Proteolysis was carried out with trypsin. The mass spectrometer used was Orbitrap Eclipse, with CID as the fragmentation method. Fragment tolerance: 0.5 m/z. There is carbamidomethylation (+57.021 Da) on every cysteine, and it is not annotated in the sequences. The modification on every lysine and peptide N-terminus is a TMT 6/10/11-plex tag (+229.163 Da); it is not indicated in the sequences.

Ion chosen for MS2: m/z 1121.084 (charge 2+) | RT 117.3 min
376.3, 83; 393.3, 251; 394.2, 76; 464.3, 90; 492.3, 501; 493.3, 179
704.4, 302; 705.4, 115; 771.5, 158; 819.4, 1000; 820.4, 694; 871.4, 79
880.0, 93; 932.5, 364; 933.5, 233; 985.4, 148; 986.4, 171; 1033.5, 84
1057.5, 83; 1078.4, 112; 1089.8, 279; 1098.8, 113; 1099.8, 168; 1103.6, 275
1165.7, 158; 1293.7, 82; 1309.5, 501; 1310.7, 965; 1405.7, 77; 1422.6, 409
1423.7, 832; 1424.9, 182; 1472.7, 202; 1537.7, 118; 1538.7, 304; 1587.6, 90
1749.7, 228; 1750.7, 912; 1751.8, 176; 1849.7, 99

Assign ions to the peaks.
376.3,y1
393.3,b1
394.2,b1 iso1
464.3,a2
492.3,b2
493.3,b2 iso1
704.4,b4
705.4,b4 iso1
819.4,b5
871.4,y5
932.5,b6
933.5,b6 iso1
985.4,y6
1098.8,y7
1309.5,y9
1405.7,y10-NH3
1422.6,y10
1537.7,y11
1749.7,y13

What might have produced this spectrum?
YVPDDIPNINSTCFK
Probability: 0.99
Lower-ranked matches: none in contention

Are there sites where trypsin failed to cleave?
No site was missed.

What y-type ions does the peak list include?
y1, y5, y6, y7, y9, y10, y11 and y13.

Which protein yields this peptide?
Afadin (Afdn, Q9QZQ1), residues 858 to 872.